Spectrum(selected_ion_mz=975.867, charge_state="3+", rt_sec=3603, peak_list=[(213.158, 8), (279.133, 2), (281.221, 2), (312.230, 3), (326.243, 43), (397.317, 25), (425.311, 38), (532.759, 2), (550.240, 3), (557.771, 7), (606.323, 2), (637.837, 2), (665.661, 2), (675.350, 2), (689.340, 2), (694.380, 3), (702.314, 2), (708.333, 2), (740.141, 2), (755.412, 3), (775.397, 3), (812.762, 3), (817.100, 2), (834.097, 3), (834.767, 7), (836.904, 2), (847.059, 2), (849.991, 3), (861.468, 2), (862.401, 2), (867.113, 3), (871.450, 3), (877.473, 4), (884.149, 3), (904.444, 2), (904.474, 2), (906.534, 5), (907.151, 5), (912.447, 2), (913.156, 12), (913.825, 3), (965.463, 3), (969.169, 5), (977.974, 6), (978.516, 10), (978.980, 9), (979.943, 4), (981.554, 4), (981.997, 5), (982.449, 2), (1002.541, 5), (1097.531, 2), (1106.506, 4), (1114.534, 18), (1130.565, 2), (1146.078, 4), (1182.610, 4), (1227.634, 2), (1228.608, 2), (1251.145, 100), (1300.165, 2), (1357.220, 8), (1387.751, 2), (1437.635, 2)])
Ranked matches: {"VLLVPIGTVIHLQEGEIPSQVENESPK": "low"}
Peak assignments: y10 1114.534, y10++ 557.771, y21++ 1146.078, y23++ 1251.145, y25++ 1357.220, b2 213.158, b3 326.243, b4 425.311, b16++ 849.991, b17++ 906.534, y5-NH3++ 279.133, y8-H2O 912.447, a4 397.317

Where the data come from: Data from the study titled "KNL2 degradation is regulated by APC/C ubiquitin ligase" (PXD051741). The origin of the sample is Arabidopsis thaliana. The sample: extract: IgG bead affinity purification, in-gel tryptic digest. Proteolytic enzyme: trypsin. Run on maXis.